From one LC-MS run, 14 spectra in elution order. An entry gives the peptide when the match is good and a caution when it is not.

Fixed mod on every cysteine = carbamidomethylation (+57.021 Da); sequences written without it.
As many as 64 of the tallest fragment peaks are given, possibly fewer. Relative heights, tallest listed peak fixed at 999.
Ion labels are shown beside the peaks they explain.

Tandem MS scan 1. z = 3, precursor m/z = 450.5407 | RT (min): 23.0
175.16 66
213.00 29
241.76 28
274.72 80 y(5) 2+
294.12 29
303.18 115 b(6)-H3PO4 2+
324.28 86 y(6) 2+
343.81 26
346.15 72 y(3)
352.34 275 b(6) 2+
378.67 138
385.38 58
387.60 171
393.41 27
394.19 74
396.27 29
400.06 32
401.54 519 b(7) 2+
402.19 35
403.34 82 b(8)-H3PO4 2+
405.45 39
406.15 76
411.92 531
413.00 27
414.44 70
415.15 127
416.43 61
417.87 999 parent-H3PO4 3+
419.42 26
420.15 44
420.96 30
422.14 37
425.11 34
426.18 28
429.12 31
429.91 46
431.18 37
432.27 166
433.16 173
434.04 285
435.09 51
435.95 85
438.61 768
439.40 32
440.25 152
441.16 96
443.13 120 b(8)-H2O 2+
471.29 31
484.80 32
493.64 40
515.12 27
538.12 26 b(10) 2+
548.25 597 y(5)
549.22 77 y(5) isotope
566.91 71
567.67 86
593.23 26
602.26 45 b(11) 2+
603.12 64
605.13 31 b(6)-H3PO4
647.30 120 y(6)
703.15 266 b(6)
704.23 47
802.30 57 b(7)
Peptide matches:
  HVSS[+79.9663]PDVTTAQK (confidence 80%)
  HVS[+79.9663]SPDVTTAQK (confidence 20%)
The fragments leave the site open.

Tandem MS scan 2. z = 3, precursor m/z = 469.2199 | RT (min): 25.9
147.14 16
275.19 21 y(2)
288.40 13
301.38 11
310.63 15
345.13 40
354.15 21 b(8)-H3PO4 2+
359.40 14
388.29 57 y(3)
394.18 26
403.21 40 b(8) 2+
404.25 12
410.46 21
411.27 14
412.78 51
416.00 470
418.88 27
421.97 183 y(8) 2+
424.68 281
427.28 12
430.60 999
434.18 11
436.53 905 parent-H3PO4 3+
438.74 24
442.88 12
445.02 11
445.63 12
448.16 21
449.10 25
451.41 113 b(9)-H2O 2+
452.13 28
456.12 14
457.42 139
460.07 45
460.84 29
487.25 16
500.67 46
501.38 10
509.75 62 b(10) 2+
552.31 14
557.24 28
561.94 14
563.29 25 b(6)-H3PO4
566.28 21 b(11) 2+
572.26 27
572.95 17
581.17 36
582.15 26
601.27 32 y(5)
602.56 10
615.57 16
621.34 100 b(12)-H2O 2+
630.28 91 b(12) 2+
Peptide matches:
  SHATS[+79.9663]PGSNVIQK (confidence 80%)
  S[+79.9663]HATSPGSNVIQK (confidence 15%)
The fragments leave the site open.

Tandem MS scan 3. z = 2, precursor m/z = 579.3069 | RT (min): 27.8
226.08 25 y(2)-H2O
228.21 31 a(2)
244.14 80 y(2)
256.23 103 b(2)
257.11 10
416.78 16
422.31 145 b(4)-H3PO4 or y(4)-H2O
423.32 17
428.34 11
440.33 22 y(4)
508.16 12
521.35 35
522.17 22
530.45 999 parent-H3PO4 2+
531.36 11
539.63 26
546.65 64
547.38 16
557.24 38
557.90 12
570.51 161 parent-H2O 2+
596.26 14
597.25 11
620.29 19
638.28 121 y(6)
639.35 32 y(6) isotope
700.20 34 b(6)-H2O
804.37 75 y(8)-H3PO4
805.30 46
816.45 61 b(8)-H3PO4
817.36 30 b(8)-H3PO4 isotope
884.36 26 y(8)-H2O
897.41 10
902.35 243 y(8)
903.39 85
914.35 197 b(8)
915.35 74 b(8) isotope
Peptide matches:
  RVPS[+79.9663]PTPVPK (confidence 99%)
Bonds covered: 4 of 9

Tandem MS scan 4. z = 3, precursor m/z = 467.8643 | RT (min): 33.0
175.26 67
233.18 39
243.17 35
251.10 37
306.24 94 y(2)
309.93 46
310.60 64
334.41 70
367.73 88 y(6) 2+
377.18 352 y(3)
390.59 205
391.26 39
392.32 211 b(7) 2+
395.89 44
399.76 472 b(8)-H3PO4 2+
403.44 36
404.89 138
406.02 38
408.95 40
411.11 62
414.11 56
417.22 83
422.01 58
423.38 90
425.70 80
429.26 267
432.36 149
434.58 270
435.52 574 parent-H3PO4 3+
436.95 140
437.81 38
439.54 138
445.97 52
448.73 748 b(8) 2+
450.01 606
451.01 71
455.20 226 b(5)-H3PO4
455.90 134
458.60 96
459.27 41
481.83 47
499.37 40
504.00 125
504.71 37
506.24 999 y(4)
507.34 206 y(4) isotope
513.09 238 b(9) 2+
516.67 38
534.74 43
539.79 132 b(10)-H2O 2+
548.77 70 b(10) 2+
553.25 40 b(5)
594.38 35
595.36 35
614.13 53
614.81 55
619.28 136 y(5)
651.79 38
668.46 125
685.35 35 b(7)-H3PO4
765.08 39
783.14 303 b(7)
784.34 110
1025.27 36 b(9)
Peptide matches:
  RAS[+79.9663]SADDIEAMR (confidence 65%)
  RASS[+79.9663]ADDIEAMR (confidence 35%)
The fragments leave the site open.

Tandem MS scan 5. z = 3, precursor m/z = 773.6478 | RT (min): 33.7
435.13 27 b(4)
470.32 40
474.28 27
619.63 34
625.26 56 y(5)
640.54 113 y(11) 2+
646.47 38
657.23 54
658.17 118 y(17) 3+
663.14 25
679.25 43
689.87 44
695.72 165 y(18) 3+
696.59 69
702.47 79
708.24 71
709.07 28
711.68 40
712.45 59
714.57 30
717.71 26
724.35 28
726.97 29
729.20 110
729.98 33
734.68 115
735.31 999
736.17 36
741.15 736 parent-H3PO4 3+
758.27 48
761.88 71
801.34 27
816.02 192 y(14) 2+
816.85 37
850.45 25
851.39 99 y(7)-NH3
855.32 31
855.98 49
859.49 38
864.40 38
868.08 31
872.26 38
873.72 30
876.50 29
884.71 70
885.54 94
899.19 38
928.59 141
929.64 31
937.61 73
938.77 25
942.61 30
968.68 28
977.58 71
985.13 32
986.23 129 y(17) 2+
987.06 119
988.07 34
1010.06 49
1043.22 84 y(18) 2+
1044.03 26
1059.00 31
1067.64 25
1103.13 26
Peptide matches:
  SFISSS[+79.9663]PSS[+79.9663]PSRAQDHESPR (confidence 50%)
  SFISSSPS[+79.9663]S[+79.9663]PSRAQDHESPR (confidence 10%)
  SFISSS[+79.9663]PS[+79.9663]SPSRAQDHESPR (confidence 10%)
  SFISS[+79.9663]SPSS[+79.9663]PSRAQDHESPR (confidence 5%)
The fragments leave the site open.

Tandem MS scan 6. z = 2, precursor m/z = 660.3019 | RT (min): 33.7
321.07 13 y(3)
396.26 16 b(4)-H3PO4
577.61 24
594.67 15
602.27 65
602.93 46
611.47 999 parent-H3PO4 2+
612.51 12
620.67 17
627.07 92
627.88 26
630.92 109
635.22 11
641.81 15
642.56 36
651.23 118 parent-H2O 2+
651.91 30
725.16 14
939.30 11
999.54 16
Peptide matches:
  RGS[+79.9663]LTFAGESSK (confidence 85%)
Bonds covered: 1 of 11

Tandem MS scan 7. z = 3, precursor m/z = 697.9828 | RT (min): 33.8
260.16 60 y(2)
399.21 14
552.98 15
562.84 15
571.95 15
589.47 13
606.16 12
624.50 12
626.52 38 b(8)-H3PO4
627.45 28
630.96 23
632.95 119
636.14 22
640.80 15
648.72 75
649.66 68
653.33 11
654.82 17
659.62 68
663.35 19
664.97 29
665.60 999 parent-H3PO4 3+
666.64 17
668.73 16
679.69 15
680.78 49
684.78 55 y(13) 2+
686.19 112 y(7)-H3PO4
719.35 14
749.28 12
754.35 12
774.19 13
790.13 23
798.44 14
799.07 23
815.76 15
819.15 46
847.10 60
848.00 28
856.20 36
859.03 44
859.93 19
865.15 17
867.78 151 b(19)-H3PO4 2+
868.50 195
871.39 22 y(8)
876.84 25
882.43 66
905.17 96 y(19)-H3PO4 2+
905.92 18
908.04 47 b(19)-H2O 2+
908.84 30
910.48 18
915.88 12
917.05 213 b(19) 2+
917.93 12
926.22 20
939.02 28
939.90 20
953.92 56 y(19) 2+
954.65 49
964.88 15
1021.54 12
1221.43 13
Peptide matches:
  GKGGVTGS[+79.9663]PEASISGS[+79.9663]KGDLK (confidence 70%)
  GKGGVTGS[+79.9663]PEASIS[+79.9663]GSKGDLK (confidence 15%)
  GKGGVT[+79.9663]GSPEASISGS[+79.9663]KGDLK (confidence 5%)
The fragments leave the site open.

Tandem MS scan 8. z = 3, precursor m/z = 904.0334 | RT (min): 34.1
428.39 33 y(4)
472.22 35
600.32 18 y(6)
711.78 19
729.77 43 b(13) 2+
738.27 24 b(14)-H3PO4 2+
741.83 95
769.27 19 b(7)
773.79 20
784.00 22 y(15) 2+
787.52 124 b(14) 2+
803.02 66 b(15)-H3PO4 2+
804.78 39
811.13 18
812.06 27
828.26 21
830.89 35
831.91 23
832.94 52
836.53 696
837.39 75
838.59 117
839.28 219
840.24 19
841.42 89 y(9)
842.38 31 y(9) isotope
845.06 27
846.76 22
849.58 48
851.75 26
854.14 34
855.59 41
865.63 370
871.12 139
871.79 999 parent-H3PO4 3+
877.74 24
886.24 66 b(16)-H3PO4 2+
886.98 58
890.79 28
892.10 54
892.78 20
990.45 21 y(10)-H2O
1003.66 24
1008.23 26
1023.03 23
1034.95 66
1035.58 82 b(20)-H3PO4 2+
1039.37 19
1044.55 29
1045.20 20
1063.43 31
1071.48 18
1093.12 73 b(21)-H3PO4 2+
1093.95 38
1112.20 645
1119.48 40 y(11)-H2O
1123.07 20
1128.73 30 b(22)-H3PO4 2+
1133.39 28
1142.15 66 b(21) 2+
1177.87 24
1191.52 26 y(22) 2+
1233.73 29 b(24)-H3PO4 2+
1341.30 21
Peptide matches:
  LSKS[+79.9663]GSEDEMKDADES[+79.9663]PGSGDAPLK (confidence 40%)
  LSKSGS[+79.9663]EDEMKDADES[+79.9663]PGSGDAPLK (confidence 35%)
  LS[+79.9663]KSGSEDEMKDADES[+79.9663]PGSGDAPLK (confidence 20%)
The fragments leave the site open.

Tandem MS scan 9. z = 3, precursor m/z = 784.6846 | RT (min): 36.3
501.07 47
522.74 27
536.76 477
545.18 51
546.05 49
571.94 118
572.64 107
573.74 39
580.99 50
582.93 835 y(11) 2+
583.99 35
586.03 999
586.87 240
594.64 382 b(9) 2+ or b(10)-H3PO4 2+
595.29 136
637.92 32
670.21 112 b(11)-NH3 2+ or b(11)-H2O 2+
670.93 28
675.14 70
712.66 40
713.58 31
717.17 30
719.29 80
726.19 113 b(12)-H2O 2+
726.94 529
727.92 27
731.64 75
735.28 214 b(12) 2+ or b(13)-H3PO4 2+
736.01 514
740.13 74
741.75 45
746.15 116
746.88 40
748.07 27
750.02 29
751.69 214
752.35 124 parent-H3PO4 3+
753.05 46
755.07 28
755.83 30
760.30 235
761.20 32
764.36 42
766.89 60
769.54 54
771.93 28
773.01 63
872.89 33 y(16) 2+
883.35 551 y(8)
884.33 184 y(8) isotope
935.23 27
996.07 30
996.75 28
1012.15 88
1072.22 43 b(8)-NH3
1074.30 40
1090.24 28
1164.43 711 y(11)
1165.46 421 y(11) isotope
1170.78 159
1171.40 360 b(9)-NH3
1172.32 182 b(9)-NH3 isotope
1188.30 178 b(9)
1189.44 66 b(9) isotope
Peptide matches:
  QRRS[+79.9663]S[+79.9663]DQAVPAIPTSNSYSK (confidence 90%)
Bonds covered: 3 of 19

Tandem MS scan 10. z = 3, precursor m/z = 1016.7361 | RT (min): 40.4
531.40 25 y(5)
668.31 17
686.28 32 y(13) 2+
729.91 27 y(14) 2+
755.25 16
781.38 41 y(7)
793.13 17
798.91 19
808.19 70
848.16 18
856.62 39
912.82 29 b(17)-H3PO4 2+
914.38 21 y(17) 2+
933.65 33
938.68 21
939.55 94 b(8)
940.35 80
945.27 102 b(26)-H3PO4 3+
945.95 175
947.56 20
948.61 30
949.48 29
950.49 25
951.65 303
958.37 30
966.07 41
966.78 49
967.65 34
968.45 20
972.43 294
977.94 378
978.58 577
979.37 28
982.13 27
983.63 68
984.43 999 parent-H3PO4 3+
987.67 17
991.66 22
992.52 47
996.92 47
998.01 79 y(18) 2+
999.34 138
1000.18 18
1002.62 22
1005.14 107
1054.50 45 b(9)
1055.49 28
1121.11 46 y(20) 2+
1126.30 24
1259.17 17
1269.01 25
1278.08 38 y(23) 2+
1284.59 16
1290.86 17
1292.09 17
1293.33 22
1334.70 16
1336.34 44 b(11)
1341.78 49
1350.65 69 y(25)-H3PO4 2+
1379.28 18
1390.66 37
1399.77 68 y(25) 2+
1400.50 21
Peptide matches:
  LHNENAEMDS[+79.9663]DSS[+79.9663]SSGTETDLHGSLRV (confidence 35%)
  LHNENAEMDS[+79.9663]DS[+79.9663]SSSGTETDLHGSLRV (confidence 35%)
  LHNENAEMDS[+79.9663]DSSS[+79.9663]SGTETDLHGSLRV (confidence 10%)
The fragments leave the site open.

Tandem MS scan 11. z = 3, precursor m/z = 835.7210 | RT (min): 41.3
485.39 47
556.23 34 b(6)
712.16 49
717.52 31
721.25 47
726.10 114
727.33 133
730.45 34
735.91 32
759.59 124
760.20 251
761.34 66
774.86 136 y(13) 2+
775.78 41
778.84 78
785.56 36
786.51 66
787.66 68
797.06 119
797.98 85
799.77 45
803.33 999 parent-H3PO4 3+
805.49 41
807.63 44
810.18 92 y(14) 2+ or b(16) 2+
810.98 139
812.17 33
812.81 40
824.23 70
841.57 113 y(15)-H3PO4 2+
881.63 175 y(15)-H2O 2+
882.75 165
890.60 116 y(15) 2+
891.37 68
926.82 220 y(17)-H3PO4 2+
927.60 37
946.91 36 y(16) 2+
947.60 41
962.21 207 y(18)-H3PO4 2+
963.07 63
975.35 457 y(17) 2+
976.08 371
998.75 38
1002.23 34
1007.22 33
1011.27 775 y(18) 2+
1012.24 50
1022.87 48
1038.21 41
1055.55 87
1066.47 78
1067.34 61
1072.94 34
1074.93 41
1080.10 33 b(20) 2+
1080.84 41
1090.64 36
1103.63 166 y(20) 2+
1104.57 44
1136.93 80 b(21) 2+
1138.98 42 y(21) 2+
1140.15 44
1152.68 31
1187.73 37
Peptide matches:
  LDAGQAGLCAPHPSMLS[+79.9663]KEDISK (confidence 50%)
  LDAGQAGLCAPHPS[+79.9663]MLSKEDISK (confidence 25%)
  LDAGQAGLCAPHPSMLSKEDIS[+79.9663]K (confidence 20%)
The fragments leave the site open.

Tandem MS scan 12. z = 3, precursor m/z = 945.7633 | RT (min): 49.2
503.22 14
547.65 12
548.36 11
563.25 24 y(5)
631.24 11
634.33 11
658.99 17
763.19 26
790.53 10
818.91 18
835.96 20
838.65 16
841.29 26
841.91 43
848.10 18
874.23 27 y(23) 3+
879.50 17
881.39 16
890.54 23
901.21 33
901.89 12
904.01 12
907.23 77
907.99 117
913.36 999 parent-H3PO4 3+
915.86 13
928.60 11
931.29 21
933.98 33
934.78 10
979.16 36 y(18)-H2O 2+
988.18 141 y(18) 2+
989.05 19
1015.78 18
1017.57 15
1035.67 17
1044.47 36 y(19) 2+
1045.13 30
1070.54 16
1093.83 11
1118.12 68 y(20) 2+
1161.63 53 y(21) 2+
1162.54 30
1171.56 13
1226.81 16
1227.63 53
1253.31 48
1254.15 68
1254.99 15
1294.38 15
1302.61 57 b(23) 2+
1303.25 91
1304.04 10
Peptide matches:
  TNS[+79.9663]MSFLPVVKEEAEESSVKSEDGR (confidence 40%)
  T[+79.9663]NSMSFLPVVKEEAEESSVKSEDGR (confidence 35%)
  TNSMS[+79.9663]FLPVVKEEAEESSVKSEDGR (confidence 10%)
The fragments leave the site open.

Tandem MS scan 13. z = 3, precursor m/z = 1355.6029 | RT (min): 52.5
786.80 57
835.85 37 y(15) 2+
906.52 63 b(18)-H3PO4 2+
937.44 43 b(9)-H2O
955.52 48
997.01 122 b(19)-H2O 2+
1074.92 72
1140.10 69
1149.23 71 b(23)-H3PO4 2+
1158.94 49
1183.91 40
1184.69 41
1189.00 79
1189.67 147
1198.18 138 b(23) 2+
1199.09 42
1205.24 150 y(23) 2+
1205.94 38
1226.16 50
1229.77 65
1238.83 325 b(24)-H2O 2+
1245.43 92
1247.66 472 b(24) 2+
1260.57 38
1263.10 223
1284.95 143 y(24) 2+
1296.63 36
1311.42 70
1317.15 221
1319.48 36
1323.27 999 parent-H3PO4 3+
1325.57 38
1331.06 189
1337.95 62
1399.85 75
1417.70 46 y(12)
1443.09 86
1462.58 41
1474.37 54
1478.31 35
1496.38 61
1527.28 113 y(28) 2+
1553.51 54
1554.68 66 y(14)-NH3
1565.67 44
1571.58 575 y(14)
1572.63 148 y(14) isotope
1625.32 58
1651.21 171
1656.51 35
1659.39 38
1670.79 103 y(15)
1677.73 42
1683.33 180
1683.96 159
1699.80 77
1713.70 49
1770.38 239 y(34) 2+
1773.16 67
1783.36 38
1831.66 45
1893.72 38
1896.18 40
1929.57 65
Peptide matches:
  SRDS[+79.9663]PTGSSGSFHLCPGVTPSSIVPGESCFSASFVQQK (confidence 55%)
  S[+79.9663]RDSPTGSSGSFHLCPGVTPSSIVPGESCFSASFVQQK (confidence 15%)
  SRDSPTGSSGS[+79.9663]FHLCPGVTPSSIVPGESCFSASFVQQK (confidence 5%)
The fragments leave the site open.

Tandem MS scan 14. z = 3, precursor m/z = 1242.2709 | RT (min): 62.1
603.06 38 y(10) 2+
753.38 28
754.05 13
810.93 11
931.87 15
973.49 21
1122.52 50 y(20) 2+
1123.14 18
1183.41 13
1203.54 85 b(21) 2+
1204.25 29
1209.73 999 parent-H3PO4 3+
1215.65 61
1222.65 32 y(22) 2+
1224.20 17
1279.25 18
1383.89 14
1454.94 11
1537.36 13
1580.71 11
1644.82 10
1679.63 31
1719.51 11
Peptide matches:
  LRS[+79.9663]QSECQVLAEPEGVVAADWDILMQPPPRPR (confidence 75%)
  LRSQS[+79.9663]ECQVLAEPEGVVAADWDILMQPPPRPR (confidence 15%)
The fragments leave the site open.

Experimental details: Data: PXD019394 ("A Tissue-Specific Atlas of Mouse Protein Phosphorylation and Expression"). The sample was obtained from Mus musculus. Experimental condition: run type: fraction series; material: testis; extract: phosphopeptides, SCX-IMAC enrichment; fraction: 10. Enzymatic digestion was performed using trypsin. For these measurements the instrument was LTQ Orbitrap and fragmentation was done by CID. Expect fragment mass errors of up to 0.5 m/z.